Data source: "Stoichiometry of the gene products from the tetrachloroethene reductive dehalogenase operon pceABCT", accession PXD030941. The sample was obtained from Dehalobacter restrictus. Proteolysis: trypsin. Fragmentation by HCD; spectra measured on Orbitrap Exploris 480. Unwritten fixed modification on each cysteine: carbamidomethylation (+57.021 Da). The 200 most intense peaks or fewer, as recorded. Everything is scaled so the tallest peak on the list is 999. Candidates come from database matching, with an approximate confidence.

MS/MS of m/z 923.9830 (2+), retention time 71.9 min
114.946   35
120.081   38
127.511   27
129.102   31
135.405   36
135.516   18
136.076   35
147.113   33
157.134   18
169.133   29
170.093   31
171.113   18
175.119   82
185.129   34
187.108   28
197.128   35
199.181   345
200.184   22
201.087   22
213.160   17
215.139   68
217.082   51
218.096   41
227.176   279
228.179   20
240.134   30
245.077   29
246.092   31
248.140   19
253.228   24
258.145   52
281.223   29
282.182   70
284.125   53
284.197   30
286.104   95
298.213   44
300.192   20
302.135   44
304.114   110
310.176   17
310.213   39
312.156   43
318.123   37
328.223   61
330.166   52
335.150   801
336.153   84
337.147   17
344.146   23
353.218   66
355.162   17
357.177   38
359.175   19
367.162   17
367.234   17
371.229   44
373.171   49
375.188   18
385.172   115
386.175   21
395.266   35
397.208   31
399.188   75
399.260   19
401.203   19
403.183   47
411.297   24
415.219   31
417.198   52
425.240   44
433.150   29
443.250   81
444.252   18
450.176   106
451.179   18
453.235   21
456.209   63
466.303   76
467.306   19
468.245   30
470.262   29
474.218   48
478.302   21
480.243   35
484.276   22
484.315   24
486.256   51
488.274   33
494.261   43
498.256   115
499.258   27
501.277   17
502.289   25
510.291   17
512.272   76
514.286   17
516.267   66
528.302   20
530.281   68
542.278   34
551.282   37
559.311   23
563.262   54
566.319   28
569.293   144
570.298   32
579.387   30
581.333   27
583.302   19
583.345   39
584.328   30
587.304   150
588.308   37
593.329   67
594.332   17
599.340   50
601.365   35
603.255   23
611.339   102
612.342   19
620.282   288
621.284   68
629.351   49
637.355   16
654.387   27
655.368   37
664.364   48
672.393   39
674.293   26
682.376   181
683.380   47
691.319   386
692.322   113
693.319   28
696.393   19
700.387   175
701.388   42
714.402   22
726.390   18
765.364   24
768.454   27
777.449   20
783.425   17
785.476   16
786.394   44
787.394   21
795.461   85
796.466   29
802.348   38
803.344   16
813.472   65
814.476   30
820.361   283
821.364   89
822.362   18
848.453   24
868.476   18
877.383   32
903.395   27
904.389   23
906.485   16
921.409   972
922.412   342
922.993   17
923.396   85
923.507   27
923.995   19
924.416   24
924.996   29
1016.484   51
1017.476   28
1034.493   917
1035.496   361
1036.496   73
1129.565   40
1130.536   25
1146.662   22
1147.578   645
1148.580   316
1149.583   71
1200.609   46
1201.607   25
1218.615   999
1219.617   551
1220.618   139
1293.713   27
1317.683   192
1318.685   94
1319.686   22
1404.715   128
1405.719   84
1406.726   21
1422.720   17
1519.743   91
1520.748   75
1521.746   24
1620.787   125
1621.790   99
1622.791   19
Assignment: LLTDSVALLTEAGLDCR (confident)
Mods: only the fixed ones | Chemical formula: C78H135N21O28S | Error: +0.5 ppm | Cleavages seen: 15 of 16 | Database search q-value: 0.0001 | Protein's organism: Dehalobacter restrictus | Residues whose order the peaks leave open: none
Marked peaks: y11 1218.615 | y8 921.409 | y9 1034.493 | y2 335.150 | y10 1147.578 | y11 iso1 1219.617 | y6 691.319 | y9 iso1 1035.496 | a2 199.181 | y8 iso1 922.412 | y10 iso1 1148.580 | y5 620.282 | y7 820.361 | b2 227.176 | y12 1317.683 | b7-H2O 682.376 | b7 700.387 | y11 iso2 1220.618 | y13 1404.715 | y15 1620.787 | y6 iso1 692.322 | internal TDS 304.114 | y3 450.176 | b6-H2O 611.339 | y15 iso1 1621.790 | internal TDS-H2O 286.104 | y12 iso1 1318.685 | y14 1519.743 | y7 iso1 821.364 | b8-H2O 795.461 | y2 iso1 336.153 | y13 iso1 1405.719 | y1 175.119 | b4 443.250 | b5-H2O 512.272 | y14 iso1 1520.748 | y9 iso2 1036.496 | y10 iso2 1149.583 | y5 iso1 621.284 | b5 530.281 | internal LT 215.139 | b8 813.472 | b3 328.223 | y4 563.262 | internal DSV-H2O 284.125 | internal LTDS 417.198 | internal LTD 330.166 | internal SVA 258.145 | internal TD 217.082 | y9-H2O 1016.484 | internal DSVA 373.171 | b6 629.351 | b7-H2O iso1 683.380 | internal TDSV 403.183 | y11-H2O 1200.609 | internal ALL 298.213 | internal SVAL 371.229 | internal DSV 302.135 | b4-H2O 425.240 | internal LTD-H2O 312.156 | b7 iso1 701.388 | y10-H2O 1129.565 | b3-H2O 310.213 | a7 672.393 | y7-H2O 802.348 | internal AGLD 357.177 | y2-NH3 318.123 | internal LT-H2O 197.128 | internal AL 185.129 | internal LTEA 415.219 | internal VAL 284.197 | b8 iso1 814.476 | internal SVA-H2O 240.134 | y3-NH3 433.150 | b8-H2O iso1 796.466 | internal SV 187.108 | y6 iso2 693.319 | y8-H2O 903.395 | y6-NH3 674.293 | a5 502.289 | y11-H2O iso1 1201.607 | y14 iso2 1521.746 | y5-NH3 603.255 | internal EA 201.087 | a2 iso1 200.184 | y12 iso2 1319.686 | y13 iso2 1406.726 | b2 iso1 228.179 | y15 iso2 1622.791 | b6-H2O iso1 612.342 | internal ALLT 399.260 | y3 iso1 451.179 | y7 iso2 822.362 | internal AL-CO 157.134 | b4 iso1 444.252 | internal VA 171.113 | y7-H2O iso1 803.344 | a8 785.476